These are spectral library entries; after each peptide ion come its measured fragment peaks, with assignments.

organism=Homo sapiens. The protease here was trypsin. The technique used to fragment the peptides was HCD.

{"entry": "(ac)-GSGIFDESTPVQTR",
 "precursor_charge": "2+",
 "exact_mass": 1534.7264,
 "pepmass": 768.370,
 "peaks": [[120.081, 6.2, "imm(F)"], [136.076, 9.3], [169.061, 12.7, "b2-H2O+"], [175.119, 7.3, "y1+"], [225.098, 11.5], [226.082, 62.2, "b3-H2O+"], [233.129, 16.2], [235.083, 5.4], [244.093, 100.0, "b3+"], [244.165, 17.2], [253.093, 36.1], [261.124, 10.3], [263.103, 7.0, "int. FD"], [276.167, 13.3, "y2+"], [277.119, 5.9], [293.087, 6.4], [311.171, 12.1], [321.156, 5.3], [326.146, 28.0], [329.182, 36.4, "a4+"], [330.145, 5.3], [339.166, 6.8, "b4-H2O+"], [344.156, 5.2], [348.155, 13.6], [352.162, 20.7], [355.199, 5.6], [357.177, 69.3, "b4+"], [359.153, 5.4], [392.150, 9.0], [404.226, 12.6, "y3+"], [419.190, 5.5], [420.191, 5.7], [461.219, 5.6], [462.197, 13.9], [479.227, 11.0], [489.208, 13.8], [499.230, 5.1], [504.245, 11.1, "b5+"], [507.221, 9.7], [559.269, 7.0], [583.327, 4.9], [586.262, 7.7], [600.347, 91.7, "y5+"], [601.260, 6.2, "b6-H2O+"], [604.271, 7.6], [625.261, 6.5], [701.395, 25.7, "y6+"], [722.332, 5.3], [739.341, 10.0], [740.345, 11.7], [749.320, 5.1], [750.320, 5.3], [752.407, 7.5], [759.807, 5.9], [788.425, 44.6, "y7+"], [899.458, 6.0, "y8-H2O+"], [917.470, 33.5, "y8+"], [925.309, 7.9], [1032.495, 48.9, "y9+"], [1038.389, 7.0], [1161.556, 7.6, "y10-H2O+"], [1179.566, 77.7, "y10+"], [1185.465, 22.2], [1284.532, 10.1]]}
ID confidence: 99%

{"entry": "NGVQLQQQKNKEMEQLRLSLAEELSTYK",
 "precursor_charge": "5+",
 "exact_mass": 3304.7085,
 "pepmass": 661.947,
 "peaks": [[129.102, 24.1, "y1-H2O+"], [136.076, 13.5, "imm(Y)"], [144.077, 11.8, "a2+"], [147.113, 12.8, "y1+"], [172.071, 34.5, "b2+"], [197.128, 11.2], [216.097, 14.7], [226.118, 16.0], [242.149, 13.9], [254.113, 9.6, "b3-NH3+"], [271.139, 33.8, "b3+"], [310.176, 19.8, "y2+"], [373.117, 11.2], [411.223, 14.5, "y3+"], [440.280, 15.4], [472.184, 14.4], [498.255, 47.3, "y4+"], [542.288, 100.0], [598.833, 13.7], [611.339, 29.9, "y5+"], [695.117, 8.8], [695.359, 10.7], [723.384, 9.4, "y18+++"], [727.633, 12.5], [727.885, 20.4], [740.383, 28.5, "y6+"], [751.146, 12.6], [751.391, 15.1], [755.153, 29.2], [755.396, 71.1], [755.644, 77.3], [759.650, 17.4], [759.900, 26.0], [766.374, 11.1], [768.425, 18.8], [784.417, 13.7], [784.658, 13.4], [798.670, 11.8], [798.924, 23.0], [799.178, 14.6], [801.172, 19.8], [801.419, 31.3], [801.652, 15.2], [801.909, 9.0], [813.104, 10.2, "b21+++"], [823.884, 28.0], [856.115, 8.5, "b22+++"], [869.420, 14.4, "y7+"], [873.432, 16.8], [880.428, 13.0], [881.520, 12.8], [890.473, 9.4, "y15++"], [932.482, 11.5], [955.997, 15.5, "y16++"], [969.845, 11.2, "y24+++"], [970.501, 8.4], [973.181, 8.9], [973.503, 16.3], [981.599, 8.3], [986.515, 9.1], [1015.867, 11.3], [1020.525, 14.3, "y17++"], [1083.569, 51.4, "b18++"], [1108.642, 17.4]]}
ID confidence: 99%